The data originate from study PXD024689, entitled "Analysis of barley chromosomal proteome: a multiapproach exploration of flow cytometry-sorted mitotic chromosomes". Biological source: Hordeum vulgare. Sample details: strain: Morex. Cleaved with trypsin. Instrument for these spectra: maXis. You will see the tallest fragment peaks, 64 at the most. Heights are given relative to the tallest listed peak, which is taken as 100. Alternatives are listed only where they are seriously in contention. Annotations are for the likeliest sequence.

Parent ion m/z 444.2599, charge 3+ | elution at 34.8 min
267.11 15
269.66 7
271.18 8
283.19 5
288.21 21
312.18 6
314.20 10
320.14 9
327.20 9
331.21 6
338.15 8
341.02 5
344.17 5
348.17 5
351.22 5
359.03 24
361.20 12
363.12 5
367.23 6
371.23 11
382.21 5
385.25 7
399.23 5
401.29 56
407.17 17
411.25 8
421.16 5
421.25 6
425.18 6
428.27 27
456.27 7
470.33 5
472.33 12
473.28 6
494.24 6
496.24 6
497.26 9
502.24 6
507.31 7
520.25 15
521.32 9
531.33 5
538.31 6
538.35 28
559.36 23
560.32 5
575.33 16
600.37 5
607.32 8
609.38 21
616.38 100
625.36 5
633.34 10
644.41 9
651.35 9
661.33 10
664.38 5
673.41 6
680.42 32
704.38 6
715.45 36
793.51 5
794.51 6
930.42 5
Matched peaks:
288.21 → y2
401.29 → y3
538.35 → y4
609.38 → y5
680.42 → y6
793.51 → y7
267.11 → b2
338.15 → b3
425.18 → b4
651.35 → b6
271.18 → y2-NH3
521.32 → y4-NH3
320.14 → b3-H2O
407.17 → b4-H2O
520.25 → b5-H2O
633.34 → b6-H2O
704.38 → b7-H2O
385.25 → internal-ASLL
Top hit: EHASLLAAHLLR
Estimated confidence: 99%
Not ruled out: none
Mass error: +4.6 ppm
Explained intensity: 36%
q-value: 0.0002